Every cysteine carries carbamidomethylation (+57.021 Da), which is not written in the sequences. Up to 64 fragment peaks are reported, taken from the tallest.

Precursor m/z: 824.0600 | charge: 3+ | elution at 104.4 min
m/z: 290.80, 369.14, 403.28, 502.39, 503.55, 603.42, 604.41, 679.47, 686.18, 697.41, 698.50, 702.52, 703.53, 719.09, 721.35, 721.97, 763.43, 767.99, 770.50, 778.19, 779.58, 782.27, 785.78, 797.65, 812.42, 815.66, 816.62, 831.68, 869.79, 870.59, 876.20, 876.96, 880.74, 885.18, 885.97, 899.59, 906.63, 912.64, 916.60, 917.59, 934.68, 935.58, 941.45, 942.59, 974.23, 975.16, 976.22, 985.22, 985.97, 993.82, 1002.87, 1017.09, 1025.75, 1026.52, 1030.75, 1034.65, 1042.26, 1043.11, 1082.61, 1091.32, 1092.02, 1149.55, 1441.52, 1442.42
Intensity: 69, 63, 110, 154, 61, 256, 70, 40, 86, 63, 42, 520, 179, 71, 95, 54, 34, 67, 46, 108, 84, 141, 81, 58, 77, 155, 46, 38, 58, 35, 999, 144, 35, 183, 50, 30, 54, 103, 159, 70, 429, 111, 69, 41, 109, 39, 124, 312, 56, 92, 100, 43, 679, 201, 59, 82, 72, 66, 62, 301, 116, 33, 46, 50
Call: LSSVT(ph)EDEDQDAALTIVTVLDR
Est. probability: 50%
Next best: LS(ph)SVTEDEDQDAALTIVTVLDR 25%; LSS(ph)VTEDEDQDAALTIVTVLDR 20%
From protein: Caveolae-associated protein 4 (Cavin4, A2AMM0)
Taxon: Mus musculus
Precursor neutral mass: 2469.158 Da
Ions assigned, assuming the first: 876.20 [b(16)-H2O^2] | 1025.75 [b(19)-H2O^2] | 702.52 [y(6)] | 934.68 [b(17)^2] | 985.22 [b(18)^2] | 1091.32 [b(20)^2] | 603.42 [y(5)] | 885.18 [b(16)^2] | 703.53 [y(6) M+1] | 916.60 [y(8)] | 815.66 [y(7)] | 502.39 [y(4)] | 976.22 [b(18)-H2O^2] | 1092.02 [y(19)^2] | 403.28 [y(3)] | 778.19 [b(14)^2] | 721.35 [b(13)^2] | 993.82 [y(18)-H3PO4^2] | 686.18 [b(12)^2] | 779.58 [b(15)-H3PO4^2] | 1034.65 [b(19)^2] | 812.42 [b(7)] | 1042.26 [b(20)-H3PO4^2] | 917.59 [y(8) M+1] | 604.41 [y(5) M+1] | 941.45 [b(8)] | 697.41 [b(6)] | 503.55 [y(4) M+1] | 797.65 [y(7)-H2O] | 1442.42 [b(13) M+1] | 1441.52 [b(13)] | 816.62 [y(7) M+1] | 942.59 [b(8) M+1] | 899.59 [y(8)-NH3]

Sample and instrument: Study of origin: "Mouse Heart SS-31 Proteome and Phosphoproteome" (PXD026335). The biological source of the sample is Mus musculus. Experimental condition: material: heart; extract: phosphopeptide enrichment (Fe-IMAC); method: LTQ Orbitrap Velos, CID ion trap MS/MS. enzyme=trypsin. Fragmented by CID. Low-resolution MS/MS; allow 0.5 m/z on fragment masses.